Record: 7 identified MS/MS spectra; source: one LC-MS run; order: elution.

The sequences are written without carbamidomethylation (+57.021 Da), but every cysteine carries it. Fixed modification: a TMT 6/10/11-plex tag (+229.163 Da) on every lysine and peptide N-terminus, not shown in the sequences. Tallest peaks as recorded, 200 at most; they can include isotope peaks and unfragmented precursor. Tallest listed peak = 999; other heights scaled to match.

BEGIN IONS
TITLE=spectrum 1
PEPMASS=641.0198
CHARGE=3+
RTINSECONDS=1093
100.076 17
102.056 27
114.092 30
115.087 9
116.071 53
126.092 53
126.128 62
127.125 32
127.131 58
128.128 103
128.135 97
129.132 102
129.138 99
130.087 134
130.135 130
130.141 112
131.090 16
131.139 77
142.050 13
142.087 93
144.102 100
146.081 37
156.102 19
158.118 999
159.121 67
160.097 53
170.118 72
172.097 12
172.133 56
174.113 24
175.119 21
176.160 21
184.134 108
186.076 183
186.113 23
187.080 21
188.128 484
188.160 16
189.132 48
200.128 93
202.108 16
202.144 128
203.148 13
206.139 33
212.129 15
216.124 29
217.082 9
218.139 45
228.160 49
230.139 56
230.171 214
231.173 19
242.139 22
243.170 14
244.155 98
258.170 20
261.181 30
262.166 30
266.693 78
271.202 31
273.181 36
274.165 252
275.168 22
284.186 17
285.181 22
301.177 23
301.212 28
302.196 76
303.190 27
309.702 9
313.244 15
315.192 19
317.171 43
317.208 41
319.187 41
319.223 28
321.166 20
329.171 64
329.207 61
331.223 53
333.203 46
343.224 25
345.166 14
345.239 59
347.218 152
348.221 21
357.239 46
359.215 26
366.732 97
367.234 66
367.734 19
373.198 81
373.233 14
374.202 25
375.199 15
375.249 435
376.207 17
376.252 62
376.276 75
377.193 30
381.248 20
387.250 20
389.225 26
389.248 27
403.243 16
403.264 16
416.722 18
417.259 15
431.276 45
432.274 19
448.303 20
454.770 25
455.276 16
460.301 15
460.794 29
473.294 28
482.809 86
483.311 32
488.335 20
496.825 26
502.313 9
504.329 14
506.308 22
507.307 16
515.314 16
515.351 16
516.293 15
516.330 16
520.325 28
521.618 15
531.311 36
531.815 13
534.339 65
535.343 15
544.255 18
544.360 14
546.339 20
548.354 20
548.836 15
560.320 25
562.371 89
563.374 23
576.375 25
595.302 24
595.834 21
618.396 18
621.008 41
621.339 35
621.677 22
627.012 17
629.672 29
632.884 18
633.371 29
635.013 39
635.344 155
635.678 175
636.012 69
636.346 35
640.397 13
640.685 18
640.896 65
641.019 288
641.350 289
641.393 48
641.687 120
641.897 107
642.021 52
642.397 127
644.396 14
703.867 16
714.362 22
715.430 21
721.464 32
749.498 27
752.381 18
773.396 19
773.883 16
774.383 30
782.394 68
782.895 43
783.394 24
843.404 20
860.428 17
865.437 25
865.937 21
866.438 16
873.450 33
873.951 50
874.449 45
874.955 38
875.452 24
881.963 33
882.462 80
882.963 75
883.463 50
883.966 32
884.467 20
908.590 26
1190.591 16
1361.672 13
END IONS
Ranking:
- ERSEELSEAERK	probable, 90%
Modifications: only the fixed ones
Chemical formula: C74[13C]8H139N21[15N]2O29
Source protein: Cytoglobin (Cygb, Q9CX80)
Labelled peaks: 102.056 (immonium E), 126.128 (tag reporter), 127.125 (tag reporter), 127.131 (tag reporter), 128.128 (tag reporter), 128.135 (tag reporter), 129.132 (tag reporter), 129.138 (tag reporter), 130.135 (tag reporter), 130.141 (tag reporter), 131.139 (tag reporter), 230.171 (cleaved tag), 231.173 (cleaved tag isotope), 266.693 (y_2++), 359.215 (b_1+), 366.732 (y_4++), 367.234 (y_4++ isotope), 367.734 (y_4++ 2nd isotope), 376.276 (y_1+), 515.314 (b_2+), 515.351 (y_2-NH3+), 521.618 (y_11+++), 531.311 (y_7++), 531.815 (y_7++ isotope), 595.302 (b_8++), 595.834 (y_8++), 635.013 (precursor-H2O+++), 635.344 (precursor-NH3+++), 635.678 (precursor-NH3+++ isotope), 636.012 (precursor-NH3+++ 2nd isotope), 636.346 (precursor-NH3+++ 3rd isotope), 641.019 (precursor+++), 641.350 (precursor+++ isotope), 641.687 (precursor+++ 2nd isotope), 642.021 (precursor+++ 3rd isotope), 644.396 (y_3-NH3+), 703.867 (y_10++), 714.362 (b_4-NH3+), 715.430 (y_4-NH3+), 773.396 (b_11++), 843.404 (b_5-NH3+), 860.428 (b_5+)

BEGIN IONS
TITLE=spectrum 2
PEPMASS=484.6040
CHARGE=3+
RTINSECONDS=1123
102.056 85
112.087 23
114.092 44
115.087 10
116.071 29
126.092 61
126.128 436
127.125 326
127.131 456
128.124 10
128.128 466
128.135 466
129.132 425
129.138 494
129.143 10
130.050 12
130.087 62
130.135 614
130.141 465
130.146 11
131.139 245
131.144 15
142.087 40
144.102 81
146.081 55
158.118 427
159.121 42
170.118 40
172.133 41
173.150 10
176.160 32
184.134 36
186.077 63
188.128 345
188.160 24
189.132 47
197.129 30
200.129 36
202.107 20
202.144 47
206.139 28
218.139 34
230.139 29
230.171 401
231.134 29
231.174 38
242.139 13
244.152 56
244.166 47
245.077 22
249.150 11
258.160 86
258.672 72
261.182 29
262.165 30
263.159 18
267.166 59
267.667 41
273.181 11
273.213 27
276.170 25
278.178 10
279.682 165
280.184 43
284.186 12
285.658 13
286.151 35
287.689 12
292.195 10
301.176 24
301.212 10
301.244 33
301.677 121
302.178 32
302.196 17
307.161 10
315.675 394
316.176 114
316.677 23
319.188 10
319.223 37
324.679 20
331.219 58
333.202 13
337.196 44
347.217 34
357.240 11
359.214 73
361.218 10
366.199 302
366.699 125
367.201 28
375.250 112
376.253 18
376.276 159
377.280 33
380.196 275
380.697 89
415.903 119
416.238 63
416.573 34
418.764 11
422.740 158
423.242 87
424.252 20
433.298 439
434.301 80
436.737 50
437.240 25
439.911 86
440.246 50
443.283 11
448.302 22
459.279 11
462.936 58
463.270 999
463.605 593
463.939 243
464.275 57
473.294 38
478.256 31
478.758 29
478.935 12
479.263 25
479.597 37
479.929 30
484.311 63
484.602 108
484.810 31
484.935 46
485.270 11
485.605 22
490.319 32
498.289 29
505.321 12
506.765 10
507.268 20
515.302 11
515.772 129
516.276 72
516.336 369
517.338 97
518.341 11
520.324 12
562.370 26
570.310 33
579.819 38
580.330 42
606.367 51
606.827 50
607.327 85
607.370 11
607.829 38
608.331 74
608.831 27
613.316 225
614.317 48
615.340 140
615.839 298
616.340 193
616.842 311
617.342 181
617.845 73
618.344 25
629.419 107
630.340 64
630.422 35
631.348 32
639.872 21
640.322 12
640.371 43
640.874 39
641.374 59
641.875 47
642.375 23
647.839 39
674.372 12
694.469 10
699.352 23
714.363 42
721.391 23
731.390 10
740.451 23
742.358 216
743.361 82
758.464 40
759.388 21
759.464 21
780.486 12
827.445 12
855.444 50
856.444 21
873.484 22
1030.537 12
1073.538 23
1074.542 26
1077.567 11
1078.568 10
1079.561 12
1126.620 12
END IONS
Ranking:
- ERDELM(ox)GK	confident, 99%
Modifications: oxidation on M6
Chemical formula: C55[13C]8H108N14[15N]2O20S
Source protein: Filamin-A-interacting protein 1 (Filip1, Q9CS72)
Labelled peaks: 102.056 (immonium E), 112.087 (immonium R-NH3), 126.128 (tag reporter), 127.125 (tag reporter), 127.131 (tag reporter), 128.124 (tag reporter), 128.128 (tag reporter), 128.135 (tag reporter), 129.132 (tag reporter), 129.138 (tag reporter), 129.143 (tag reporter), 130.135 (tag reporter), 130.141 (tag reporter), 130.146 (tag reporter), 131.139 (tag reporter), 131.144 (tag reporter), 230.171 (cleaved tag), 231.174 (cleaved tag isotope), 258.160 (b_2++), 307.161 (b_3-NH3++), 315.675 (b_3++), 316.176 (b_3++ isotope), 316.677 (b_3++ 2nd isotope), 331.219 (a_1+), 347.217 (y_4++), 359.214 (b_1+), 376.276 (y_1+), 377.280 (y_1+ isotope), 380.196 (b_4++), 380.697 (b_4++ isotope), 433.298 (y_2+), 434.301 (y_2+ isotope), 436.737 (b_5++), 437.240 (b_5++ isotope), 463.270 (precursor-CH4SO+++), 463.605 (precursor-CH4SO+++ isotope), 463.939 (precursor-CH4SO+++ 2nd isotope), 464.275 (precursor-CH4SO+++ 3rd isotope), 478.935 (precursor-NH3+++), 484.602 (precursor+++), 484.935 (precursor+++ isotope), 485.270 (precursor+++ 2nd isotope), 498.289 (b_2-NH3+), 516.336 (y_3-CH4SO+), 517.338 (y_3-CH4SO+ isotope), 518.341 (y_3-CH4SO+ 2nd isotope), 580.330 (y_3+), 613.316 (b_3-NH3+), 614.317 (b_3-NH3+ isotope), 629.419 (y_4-CH4SO+), 630.340 (b_3+), 630.422 (y_4-CH4SO+ isotope), 631.348 (b_3+ isotope), 731.390 (a_4+), 742.358 (b_4-NH3+), 743.361 (b_4-NH3+ isotope), 758.464 (y_5-CH4SO+), 759.388 (b_4+), 759.464 (y_5-CH4SO+ isotope), 855.444 (b_5-NH3+), 856.444 (b_5-NH3+ isotope), 873.484 (y_6-CH4SO+)

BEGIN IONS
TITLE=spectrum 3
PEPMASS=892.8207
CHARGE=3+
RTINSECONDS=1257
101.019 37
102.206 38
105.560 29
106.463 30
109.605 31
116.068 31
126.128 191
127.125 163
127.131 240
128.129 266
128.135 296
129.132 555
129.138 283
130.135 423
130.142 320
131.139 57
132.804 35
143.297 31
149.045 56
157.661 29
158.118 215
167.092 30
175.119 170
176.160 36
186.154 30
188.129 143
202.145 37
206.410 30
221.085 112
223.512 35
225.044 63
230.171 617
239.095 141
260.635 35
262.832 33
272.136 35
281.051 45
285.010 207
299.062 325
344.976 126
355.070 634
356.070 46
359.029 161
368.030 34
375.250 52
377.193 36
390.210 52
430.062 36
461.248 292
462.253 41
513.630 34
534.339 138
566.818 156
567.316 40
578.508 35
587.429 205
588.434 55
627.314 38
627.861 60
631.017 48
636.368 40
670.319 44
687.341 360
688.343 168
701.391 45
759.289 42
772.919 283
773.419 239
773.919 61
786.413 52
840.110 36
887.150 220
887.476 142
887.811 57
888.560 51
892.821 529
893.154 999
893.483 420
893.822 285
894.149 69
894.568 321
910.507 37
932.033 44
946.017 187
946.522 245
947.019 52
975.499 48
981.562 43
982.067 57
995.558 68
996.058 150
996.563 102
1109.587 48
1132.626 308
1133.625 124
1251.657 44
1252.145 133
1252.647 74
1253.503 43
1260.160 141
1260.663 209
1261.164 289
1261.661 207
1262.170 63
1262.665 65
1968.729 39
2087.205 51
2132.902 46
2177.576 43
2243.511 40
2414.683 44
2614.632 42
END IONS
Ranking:
- KATEEDGSEQKVPEATNR	confident, 99%
Modifications: only the fixed ones
Chemical formula: C104[13C]12H193N28[15N]3O40
Source protein: Antithrombin-III (Serpinc1, P32261)
Labelled peaks: 126.128 (tag reporter), 127.125 (tag reporter), 127.131 (tag reporter), 128.129 (tag reporter), 128.135 (tag reporter), 129.132 (tag reporter), 129.138 (tag reporter), 130.135 (tag reporter), 130.142 (tag reporter), 131.139 (tag reporter), 175.119 (y_1+), 230.171 (cleaved tag), 272.136 (y_2-NH3+), 390.210 (y_3+), 461.248 (y_4+), 462.253 (y_4+ isotope), 566.818 (b_6++), 567.316 (b_6++ isotope), 587.429 (b_1+), 588.434 (b_1+ isotope), 627.861 (y_9-NH3++), 636.368 (y_9++), 670.319 (y_6-NH3+), 687.341 (y_6+), 688.343 (y_6+ isotope), 772.919 (y_12++), 773.419 (y_12++ isotope), 773.919 (y_12++ 2nd isotope), 786.413 (y_7+), 887.150 (precursor-NH3+++), 888.560 (b_4+), 892.821 (precursor+++), 893.154 (precursor+++ isotope), 893.483 (precursor+++ 2nd isotope), 893.822 (precursor+++ 3rd isotope), 946.017 (b_11++), 946.522 (b_11++ isotope), 947.019 (b_11++ 2nd isotope), 995.558 (b_12++), 996.058 (b_12++ isotope), 996.563 (b_12++ 2nd isotope), 1132.626 (b_6+), 1133.625 (b_6+ isotope)

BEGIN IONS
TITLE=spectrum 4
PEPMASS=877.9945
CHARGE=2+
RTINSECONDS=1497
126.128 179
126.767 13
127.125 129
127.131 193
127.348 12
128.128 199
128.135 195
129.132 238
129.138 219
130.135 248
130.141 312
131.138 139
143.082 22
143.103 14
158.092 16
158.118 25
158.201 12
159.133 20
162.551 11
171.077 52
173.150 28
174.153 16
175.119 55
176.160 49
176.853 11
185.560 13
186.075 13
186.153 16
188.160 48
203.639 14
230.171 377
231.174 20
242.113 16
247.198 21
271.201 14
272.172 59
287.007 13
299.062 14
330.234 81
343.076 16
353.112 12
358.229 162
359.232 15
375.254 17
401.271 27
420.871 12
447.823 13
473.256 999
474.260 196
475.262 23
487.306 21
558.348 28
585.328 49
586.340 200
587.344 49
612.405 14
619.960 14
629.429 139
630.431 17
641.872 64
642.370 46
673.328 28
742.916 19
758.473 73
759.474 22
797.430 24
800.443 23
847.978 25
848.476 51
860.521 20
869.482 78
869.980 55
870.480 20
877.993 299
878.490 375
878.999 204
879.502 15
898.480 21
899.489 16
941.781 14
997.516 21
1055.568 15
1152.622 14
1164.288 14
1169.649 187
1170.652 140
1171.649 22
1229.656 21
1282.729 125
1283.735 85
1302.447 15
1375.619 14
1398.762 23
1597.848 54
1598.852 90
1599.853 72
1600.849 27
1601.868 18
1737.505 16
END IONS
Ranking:
- QDLPNAEEKPR	confident, 99%
Modifications: only the fixed ones
Chemical formula: C70[13C]8H129N19[15N]2O24
Source protein: Heat shock protein 105 kDa (Hsph1, Q61699)
Labelled peaks: 126.128 (tag reporter), 127.125 (tag reporter), 127.131 (tag reporter), 128.128 (tag reporter), 128.135 (tag reporter), 129.132 (tag reporter), 129.138 (tag reporter), 130.135 (tag reporter), 130.141 (tag reporter), 131.138 (tag reporter), 158.092 (y_1-NH3+), 175.119 (y_1+), 230.171 (cleaved tag), 231.174 (cleaved tag isotope), 272.172 (y_2+), 330.234 (a_1+), 358.229 (b_1+), 359.232 (b_1+ isotope), 473.256 (b_2+), 474.260 (b_2+ isotope), 475.262 (b_2+ 2nd isotope), 487.306 (internal EK), 558.348 (a_3+), 585.328 (y_8++), 586.340 (b_3+), 587.344 (b_3+ isotope), 612.405 (y_3-NH3+), 629.429 (y_3+), 630.431 (y_3+ isotope), 641.872 (y_9++), 642.370 (y_9++ isotope), 758.473 (y_4+), 759.474 (y_4+ isotope), 797.430 (b_5+), 869.482 (precursor-NH3++), 869.980 (precursor-NH3++ isotope), 870.480 (precursor-NH3++ 2nd isotope), 877.993 (precursor++), 878.490 (precursor++ isotope), 878.999 (precursor++ 2nd isotope), 879.502 (precursor++ 3rd isotope), 898.480 (internal PNAEEK), 899.489 (internal PNAEEK isotope), 997.516 (b_7+), 1055.568 (y_7-NH3+), 1152.622 (y_8-NH3+), 1169.649 (y_8+), 1170.652 (y_8+ isotope), 1171.649 (y_8+ 2nd isotope), 1282.729 (y_9+), 1283.735 (y_9+ isotope)

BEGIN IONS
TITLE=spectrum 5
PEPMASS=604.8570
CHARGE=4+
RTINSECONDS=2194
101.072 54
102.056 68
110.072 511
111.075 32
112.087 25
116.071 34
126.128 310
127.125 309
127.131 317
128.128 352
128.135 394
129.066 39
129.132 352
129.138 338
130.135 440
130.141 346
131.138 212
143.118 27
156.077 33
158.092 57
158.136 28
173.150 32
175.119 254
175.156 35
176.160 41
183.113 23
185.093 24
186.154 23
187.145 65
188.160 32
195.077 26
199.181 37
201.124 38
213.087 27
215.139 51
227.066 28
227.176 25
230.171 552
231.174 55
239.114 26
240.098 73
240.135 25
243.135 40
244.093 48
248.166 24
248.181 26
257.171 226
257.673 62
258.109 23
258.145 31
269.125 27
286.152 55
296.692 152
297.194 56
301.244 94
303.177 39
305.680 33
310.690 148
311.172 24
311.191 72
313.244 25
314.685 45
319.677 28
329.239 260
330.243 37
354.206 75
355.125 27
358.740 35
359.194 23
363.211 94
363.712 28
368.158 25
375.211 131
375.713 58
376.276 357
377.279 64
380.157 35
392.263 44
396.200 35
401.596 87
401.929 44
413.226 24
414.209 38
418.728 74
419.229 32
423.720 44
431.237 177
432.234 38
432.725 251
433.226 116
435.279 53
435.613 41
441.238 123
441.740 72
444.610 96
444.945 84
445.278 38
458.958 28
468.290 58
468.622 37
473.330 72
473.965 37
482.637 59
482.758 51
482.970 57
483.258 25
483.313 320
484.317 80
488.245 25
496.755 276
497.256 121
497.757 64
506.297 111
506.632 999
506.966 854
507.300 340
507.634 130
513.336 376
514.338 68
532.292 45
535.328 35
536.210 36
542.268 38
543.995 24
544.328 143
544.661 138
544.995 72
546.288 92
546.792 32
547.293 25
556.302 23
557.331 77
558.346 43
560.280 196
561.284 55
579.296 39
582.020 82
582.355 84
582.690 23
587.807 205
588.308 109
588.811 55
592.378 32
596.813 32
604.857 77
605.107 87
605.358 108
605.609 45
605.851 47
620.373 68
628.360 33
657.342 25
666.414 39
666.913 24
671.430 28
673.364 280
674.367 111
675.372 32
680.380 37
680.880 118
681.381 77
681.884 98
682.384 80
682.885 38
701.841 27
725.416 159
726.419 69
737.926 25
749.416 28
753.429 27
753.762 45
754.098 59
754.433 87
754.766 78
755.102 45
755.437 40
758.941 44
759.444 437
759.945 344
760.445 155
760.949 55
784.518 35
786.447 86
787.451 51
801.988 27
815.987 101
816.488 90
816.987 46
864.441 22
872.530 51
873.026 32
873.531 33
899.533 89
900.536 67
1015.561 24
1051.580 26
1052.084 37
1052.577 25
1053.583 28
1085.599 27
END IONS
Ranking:
- KEKEEADLLLEQQR	confident, 99%
Modifications: only the fixed ones
Chemical formula: C97[13C]12H185N24[15N]3O33
Labelled peaks: 101.072 (immonium Q), 102.056 (immonium E), 112.087 (immonium R-NH3), 126.128 (tag reporter), 127.125 (tag reporter), 127.131 (tag reporter), 128.128 (tag reporter), 128.135 (tag reporter), 129.132 (tag reporter), 129.138 (tag reporter), 130.135 (tag reporter), 130.141 (tag reporter), 131.138 (tag reporter), 158.092 (y_1-NH3+), 175.119 (y_1+), 230.171 (cleaved tag), 231.174 (cleaved tag isotope), 286.152 (y_2-NH3+), 303.177 (y_2+), 358.740 (b_2++), 401.596 (b_4+++), 401.929 (b_4+++ isotope), 413.226 (y_3-H2O+), 414.209 (y_3-NH3+), 431.237 (y_3+), 444.610 (b_5+++), 444.945 (b_5+++ isotope), 445.278 (b_5+++ 2nd isotope), 468.290 (b_6+++), 468.622 (b_6+++ isotope), 506.632 (b_7+++), 506.966 (b_7+++ isotope), 507.300 (b_7+++ 2nd isotope), 507.634 (b_7+++ 3rd isotope), 542.268 (y_4-H2O+), 544.328 (b_8+++), 544.661 (b_8+++ isotope), 544.995 (b_8+++ 2nd isotope), 560.280 (y_4+), 561.284 (y_4+ isotope), 582.020 (b_9+++), 582.355 (b_9+++ isotope), 582.690 (b_9+++ 2nd isotope), 604.857 (precursor++++), 605.107 (precursor++++ isotope), 605.358 (precursor++++ 2nd isotope), 605.609 (precursor++++ 3rd isotope), 666.414 (b_5++), 666.913 (b_5++ isotope), 673.364 (y_5+), 674.367 (y_5+ isotope), 675.372 (y_5+ 2nd isotope), 759.444 (b_7++), 759.945 (b_7++ isotope), 760.445 (b_7++ 2nd isotope), 760.949 (b_7++ 3rd isotope), 786.447 (y_6+), 787.451 (y_6+ isotope), 815.987 (b_8++), 816.488 (b_8++ isotope), 816.987 (b_8++ 2nd isotope), 872.530 (b_9++), 873.026 (b_9++ isotope), 873.531 (b_9++ 2nd isotope), 899.533 (y_7+), 900.536 (y_7+ isotope), 1085.599 (y_9+)

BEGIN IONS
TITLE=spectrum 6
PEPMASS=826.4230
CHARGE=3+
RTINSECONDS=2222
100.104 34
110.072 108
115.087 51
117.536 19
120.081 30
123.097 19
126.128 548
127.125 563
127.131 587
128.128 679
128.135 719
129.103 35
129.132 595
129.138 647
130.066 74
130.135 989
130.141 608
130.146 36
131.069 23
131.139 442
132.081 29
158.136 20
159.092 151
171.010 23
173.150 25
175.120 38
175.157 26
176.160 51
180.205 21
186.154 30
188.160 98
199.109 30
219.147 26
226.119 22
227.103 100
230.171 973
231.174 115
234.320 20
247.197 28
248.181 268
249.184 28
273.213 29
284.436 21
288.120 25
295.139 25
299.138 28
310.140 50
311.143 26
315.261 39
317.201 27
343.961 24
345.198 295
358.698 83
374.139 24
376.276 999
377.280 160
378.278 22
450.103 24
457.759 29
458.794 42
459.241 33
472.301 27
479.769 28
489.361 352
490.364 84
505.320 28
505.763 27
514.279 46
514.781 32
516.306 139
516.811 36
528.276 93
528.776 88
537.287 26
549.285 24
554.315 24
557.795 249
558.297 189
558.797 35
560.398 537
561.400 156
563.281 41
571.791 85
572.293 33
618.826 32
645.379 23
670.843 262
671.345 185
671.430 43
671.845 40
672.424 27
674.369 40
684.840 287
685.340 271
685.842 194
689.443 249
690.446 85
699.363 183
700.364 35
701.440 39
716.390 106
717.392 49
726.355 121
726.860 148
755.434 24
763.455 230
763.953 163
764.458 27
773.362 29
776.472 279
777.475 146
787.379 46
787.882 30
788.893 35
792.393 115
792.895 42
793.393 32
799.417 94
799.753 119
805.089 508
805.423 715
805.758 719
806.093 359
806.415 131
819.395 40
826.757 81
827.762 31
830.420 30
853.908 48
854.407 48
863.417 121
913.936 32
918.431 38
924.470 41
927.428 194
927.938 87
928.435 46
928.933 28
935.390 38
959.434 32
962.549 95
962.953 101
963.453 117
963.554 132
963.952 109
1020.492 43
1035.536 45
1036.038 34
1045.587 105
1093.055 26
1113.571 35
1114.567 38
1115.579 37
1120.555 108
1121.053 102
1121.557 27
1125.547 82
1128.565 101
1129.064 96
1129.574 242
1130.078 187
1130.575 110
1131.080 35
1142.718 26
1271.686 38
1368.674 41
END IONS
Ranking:
- DNTRPGANSPEM(ox)WSEAIK	confident, 99%
Modifications: oxidation on M12
Chemical formula: C100[13C]8H171N27[15N]2O35S
Source protein: ATP-dependent RNA helicase DDX1 (Ddx1, Q91VR5)
Labelled peaks: 126.128 (tag reporter), 127.125 (tag reporter), 127.131 (tag reporter), 128.128 (tag reporter), 128.135 (tag reporter), 129.132 (tag reporter), 129.138 (tag reporter), 130.135 (tag reporter), 130.141 (tag reporter), 130.146 (tag reporter), 131.139 (tag reporter), 159.092 (immonium W), 226.119 (internal PGA), 230.171 (cleaved tag), 231.174 (cleaved tag isotope), 288.120 (internal SEA), 299.138 (internal NSP), 317.201 (a_1+), 345.198 (b_1+), 358.698 (b_4++), 374.139 (internal PEM(ox)), 376.276 (y_1+), 377.280 (y_1+ isotope), 459.241 (b_2+), 489.361 (y_2+), 490.364 (y_2+ isotope), 528.276 (b_8++), 528.776 (b_8++ isotope), 560.398 (y_3+), 561.400 (y_3+ isotope), 563.281 (b_9-NH3++), 571.791 (b_9++), 572.293 (b_9++ isotope), 671.430 (y_4-H2O+), 684.840 (b_11++), 685.340 (b_11++ isotope), 685.842 (b_11++ 2nd isotope), 689.443 (y_4+), 690.446 (y_4+ isotope), 699.363 (b_4-NH3+), 700.364 (b_4-NH3+ isotope), 716.390 (b_4+), 717.392 (b_4+ isotope), 776.472 (y_5+), 777.475 (y_5+ isotope), 805.089 (precursor-CH4SO+++), 805.423 (precursor-CH4SO+++ isotope), 805.758 (precursor-CH4SO+++ 2nd isotope), 806.093 (precursor-CH4SO+++ 3rd isotope), 924.470 (b_7-NH3+), 959.434 (b_15++), 962.549 (y_6+), 1045.587 (y_7-CH4SO+), 1125.547 (b_9-NH3+), 1271.686 (y_9-CH4SO+), 1368.674 (b_11+)

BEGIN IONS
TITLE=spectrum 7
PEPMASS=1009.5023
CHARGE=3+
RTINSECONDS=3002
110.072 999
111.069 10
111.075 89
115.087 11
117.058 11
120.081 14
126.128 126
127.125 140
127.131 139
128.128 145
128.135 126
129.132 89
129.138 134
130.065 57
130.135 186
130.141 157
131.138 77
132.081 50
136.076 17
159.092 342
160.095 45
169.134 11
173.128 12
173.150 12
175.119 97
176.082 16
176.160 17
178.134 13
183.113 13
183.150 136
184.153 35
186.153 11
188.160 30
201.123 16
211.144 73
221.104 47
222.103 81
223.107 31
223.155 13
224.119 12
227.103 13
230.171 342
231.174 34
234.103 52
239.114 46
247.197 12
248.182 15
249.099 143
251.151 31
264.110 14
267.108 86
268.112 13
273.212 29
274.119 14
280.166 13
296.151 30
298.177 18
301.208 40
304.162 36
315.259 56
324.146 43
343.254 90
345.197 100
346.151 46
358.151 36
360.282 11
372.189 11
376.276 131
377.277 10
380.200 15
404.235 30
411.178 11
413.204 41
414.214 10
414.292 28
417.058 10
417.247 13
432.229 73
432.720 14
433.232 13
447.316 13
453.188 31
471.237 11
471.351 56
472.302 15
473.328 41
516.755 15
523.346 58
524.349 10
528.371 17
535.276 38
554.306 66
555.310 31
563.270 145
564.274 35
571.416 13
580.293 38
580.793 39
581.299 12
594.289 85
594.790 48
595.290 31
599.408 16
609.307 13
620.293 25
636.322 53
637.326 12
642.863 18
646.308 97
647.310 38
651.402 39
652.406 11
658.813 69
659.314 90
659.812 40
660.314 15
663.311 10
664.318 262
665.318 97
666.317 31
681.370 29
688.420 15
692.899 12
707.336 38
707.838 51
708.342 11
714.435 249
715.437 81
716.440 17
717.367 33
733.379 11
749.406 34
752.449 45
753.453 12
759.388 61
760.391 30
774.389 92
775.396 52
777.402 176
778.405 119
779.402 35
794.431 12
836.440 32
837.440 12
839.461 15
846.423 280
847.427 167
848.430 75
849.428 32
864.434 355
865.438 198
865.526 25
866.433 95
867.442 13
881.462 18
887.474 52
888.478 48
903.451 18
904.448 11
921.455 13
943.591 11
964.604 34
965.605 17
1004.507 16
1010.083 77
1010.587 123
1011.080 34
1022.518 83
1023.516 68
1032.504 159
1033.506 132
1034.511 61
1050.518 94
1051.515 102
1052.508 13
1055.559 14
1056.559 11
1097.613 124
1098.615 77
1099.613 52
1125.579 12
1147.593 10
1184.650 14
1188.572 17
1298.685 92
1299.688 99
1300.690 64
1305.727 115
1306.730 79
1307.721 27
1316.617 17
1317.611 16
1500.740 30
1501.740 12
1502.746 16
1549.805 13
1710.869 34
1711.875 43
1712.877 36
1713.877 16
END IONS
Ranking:
- DSMTISWHEPLSDGGSPILGYHIER	confident, 99%
Modifications: only the fixed ones
Chemical formula: C131[13C]4H205N34[15N]O42S
Source protein: Titin (Ttn, A2ASS6)
Labelled peaks: 110.072 (immonium H), 111.075 (immonium H isotope), 126.128 (tag reporter), 127.125 (tag reporter), 127.131 (tag reporter), 128.128 (tag reporter), 128.135 (tag reporter), 129.132 (tag reporter), 129.138 (tag reporter), 130.135 (tag reporter), 130.141 (tag reporter), 131.138 (tag reporter), 136.076 (immonium Y), 159.092 (immonium W), 160.095 (immonium W isotope), 173.128 (internal IS-CO), 175.119 (y_1+), 183.113 (internal IS-H2O), 183.150 (internal PL-CO), 184.153 (internal PL-CO isotope), 201.123 (internal IS), 211.144 (internal PL), 223.155 (internal HI-CO), 227.103 (internal EP), 230.171 (cleaved tag), 231.174 (cleaved tag isotope), 239.114 (internal HE-CO), 249.099 (internal HE-H2O), 251.151 (internal HI), 267.108 (internal HE), 268.112 (internal HE isotope), 274.119 (internal SW), 280.166 (internal PLS-H2O), 296.151 (internal WH-CO), 298.177 (internal PLS), 304.162 (y_2+), 324.146 (internal WH), 345.197 (b_1+), 358.151 (internal GYH), 404.235 (a_2+), 411.178 (internal SWH), 413.204 (internal PLSD), 414.214 (internal YHI), 417.247 (y_3+), 432.229 (b_2+), 433.232 (b_2+ isotope), 453.188 (internal WHE), 471.237 (internal LGYH), 535.276 (a_3+), 554.306 (y_4+), 555.310 (y_4+ isotope), 563.270 (b_3+), 564.274 (b_3+ isotope), 594.289 (b_8++), 594.790 (b_8++ isotope), 595.290 (b_8++ 2nd isotope), 636.322 (a_4+), 637.326 (a_4+ isotope), 646.308 (b_4-H2O+), 647.310 (b_4-H2O+ isotope), 658.813 (b_9++), 659.314 (b_9++ isotope), 659.812 (b_9++ 2nd isotope), 660.314 (b_9++ 3rd isotope), 664.318 (b_4+), 665.318 (b_4+ isotope), 666.317 (b_4+ 2nd isotope), 681.370 (internal PILGYH), 707.336 (b_10++), 707.838 (b_10++ isotope), 708.342 (b_10++ 2nd isotope), 717.367 (y_5+), 749.406 (a_5+), 759.388 (b_5-H2O+), 760.391 (b_5-H2O+ isotope), 774.389 (y_6+), 775.396 (y_6+ isotope), 777.402 (b_5+), 778.405 (b_5+ isotope), 779.402 (b_5+ 2nd isotope), 836.440 (a_6+), 837.440 (a_6+ isotope), 846.423 (b_6-H2O+), 847.427 (b_6-H2O+ isotope), 848.430 (b_6-H2O+ 2nd isotope), 849.428 (b_6-H2O+ 3rd isotope), 864.434 (b_6+), 865.438 (b_6+ isotope), 866.433 (b_6+ 2nd isotope), 867.442 (b_6+ 3rd isotope), 887.474 (y_7+), 888.478 (y_7+ isotope), 1022.518 (a_7+), 1023.516 (a_7+ isotope), 1032.504 (b_7-H2O+), 1033.506 (b_7-H2O+ isotope), 1034.511 (b_7-H2O+ 2nd isotope), 1050.518 (b_7+), 1051.515 (b_7+ isotope), 1097.613 (y_9+), 1098.615 (y_9+ isotope), 1099.613 (y_9+ 2nd isotope), 1184.650 (y_10+), 1298.685 (y_12+), 1299.688 (y_12+ isotope), 1300.690 (y_12+ 2nd isotope), 1316.617 (b_9+), 1317.611 (b_9+ isotope), 1500.740 (y_14+), 1501.740 (y_14+ isotope), 1502.746 (y_14+ 2nd isotope), 1710.869 (y_16+), 1711.875 (y_16+ isotope), 1712.877 (y_16+ 2nd isotope), 1713.877 (y_16+ 3rd isotope)

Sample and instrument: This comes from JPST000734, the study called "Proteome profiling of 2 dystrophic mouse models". Species sampled: Mus musculus. The sample: strain: C57BL/6 background; material: tibialis anterior muscle; health: mixed: healthy and Duchenne muscular dystrophy models; time: 80 weeks of age; multiplexed genotypes: wild type, mdx, mdx52 (3 mice each); fraction: IEF fraction 57. Digestion enzyme: trypsin. Instrument: Q Exactive, HCD.